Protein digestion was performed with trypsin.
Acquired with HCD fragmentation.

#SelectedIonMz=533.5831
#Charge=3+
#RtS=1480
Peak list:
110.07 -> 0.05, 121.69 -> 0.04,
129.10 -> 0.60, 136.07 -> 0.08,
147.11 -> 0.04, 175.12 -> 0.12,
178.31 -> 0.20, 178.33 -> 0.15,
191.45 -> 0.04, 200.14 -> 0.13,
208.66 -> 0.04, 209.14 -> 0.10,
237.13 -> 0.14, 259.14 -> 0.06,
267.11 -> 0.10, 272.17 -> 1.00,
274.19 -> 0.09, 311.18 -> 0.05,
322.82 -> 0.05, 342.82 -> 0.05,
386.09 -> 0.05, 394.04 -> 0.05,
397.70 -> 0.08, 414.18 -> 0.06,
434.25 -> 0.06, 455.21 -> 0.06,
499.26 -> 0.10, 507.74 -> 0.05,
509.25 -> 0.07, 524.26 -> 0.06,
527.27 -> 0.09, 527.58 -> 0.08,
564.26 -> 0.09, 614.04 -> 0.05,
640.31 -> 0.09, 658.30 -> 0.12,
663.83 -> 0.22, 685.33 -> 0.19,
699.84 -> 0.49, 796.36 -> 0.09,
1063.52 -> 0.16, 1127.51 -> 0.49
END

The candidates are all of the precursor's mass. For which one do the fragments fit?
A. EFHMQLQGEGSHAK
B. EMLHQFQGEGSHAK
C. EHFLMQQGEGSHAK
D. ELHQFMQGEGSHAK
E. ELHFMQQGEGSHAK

C, EHFLMQQGEGSHAK. The b and y ion matches total 4 for A, 3 for B, 7 for C, 3 for D and 5 for E.

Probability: 0.99
Peaks accounted for:
mz,ion
110.07,imm. H
129.10,y1-H2O
147.11,y1
200.14,y2-H2O
267.11,b2
414.18,b3
499.26,y5
509.25,b4-H2O
527.27,b4
527.58,precursor-H2O+++
658.30,b5
685.33,y7
796.36,y8-NH3